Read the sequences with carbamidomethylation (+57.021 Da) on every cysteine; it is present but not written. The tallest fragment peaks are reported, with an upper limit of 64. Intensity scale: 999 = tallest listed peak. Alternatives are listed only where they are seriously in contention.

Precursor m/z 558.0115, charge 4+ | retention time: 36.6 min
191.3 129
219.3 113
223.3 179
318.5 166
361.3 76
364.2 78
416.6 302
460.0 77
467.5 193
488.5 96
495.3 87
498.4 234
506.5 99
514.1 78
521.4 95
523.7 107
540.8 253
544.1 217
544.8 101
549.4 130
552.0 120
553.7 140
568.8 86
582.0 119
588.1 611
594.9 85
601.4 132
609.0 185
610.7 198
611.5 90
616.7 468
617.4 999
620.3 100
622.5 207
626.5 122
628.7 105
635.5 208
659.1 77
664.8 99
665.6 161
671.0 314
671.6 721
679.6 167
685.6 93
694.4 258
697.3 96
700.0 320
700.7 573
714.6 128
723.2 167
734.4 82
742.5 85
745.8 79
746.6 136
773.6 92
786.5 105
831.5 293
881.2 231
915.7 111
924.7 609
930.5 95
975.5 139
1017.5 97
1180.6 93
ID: MSYSGGRPPSYAGSPVHHGER
Conf.: very strong, 99%
Other contenders: -
Modifications: none; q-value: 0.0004; Source protein: SRC kinase signaling inhibitor 1 isoform X1 (SRCIN1, A0A6J0SXU0); Residues: 301-321; Neutral mass: 2228.017 Da; Stretches of unproven order: M1-S2, G5-R7, S10-A12, G19-R21
Annotated peaks:
191.3 129 unassigned
219.3 113 b2
223.3 179 unassigned
318.5 166 y5++
361.3 76 y3
364.2 78 b3-H2O
416.6 302 y7++
460.0 77 y8++
467.5 193 b9++
488.5 96 y9++
495.3 87 unassigned
498.4 234 y4
506.5 99 unassigned
514.1 78 unassigned
521.4 95 unassigned
523.7 107 unassigned
540.8 253 unassigned
544.1 217 unassigned
544.8 101 unassigned
549.4 130 unassigned
552.0 120 unassigned
553.7 140 precursor-H2O++++
568.8 86 unassigned
582.0 119 unassigned
588.1 611 y17+++
594.9 85 unassigned
601.4 132 unassigned
609.0 185 unassigned
610.7 198 unassigned
611.5 90 unassigned
616.7 468 y18+++
617.4 999 unassigned
620.3 100 unassigned
622.5 207 unassigned
626.5 122 unassigned
628.7 105 unassigned
635.5 208 y5
659.1 77 unassigned
664.8 99 unassigned
665.6 161 unassigned
671.0 314 unassigned
671.6 721 unassigned
679.6 167 unassigned
685.6 93 unassigned
694.4 258 unassigned
697.3 96 y13++
700.0 320 b14++
700.7 573 unassigned
714.6 128 unassigned
723.2 167 unassigned
734.4 82 y6
742.5 85 unassigned
745.8 79 y14++
746.6 136 unassigned
773.6 92 unassigned
786.5 105 unassigned
831.5 293 y7
881.2 231 y17++
915.7 111 y18-H2O++ or b9-H2O
924.7 609 y18++
930.5 95 unassigned
975.5 139 y9
1017.5 97 unassigned
1180.6 93 unassigned

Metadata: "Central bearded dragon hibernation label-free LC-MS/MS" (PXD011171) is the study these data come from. Biological source: Pogona vitticeps. The digest was prepared with trypsin. Instrument for these spectra: Orbitrap Fusion Lumos. Fragment masses are of low resolution, good to about 0.5 m/z.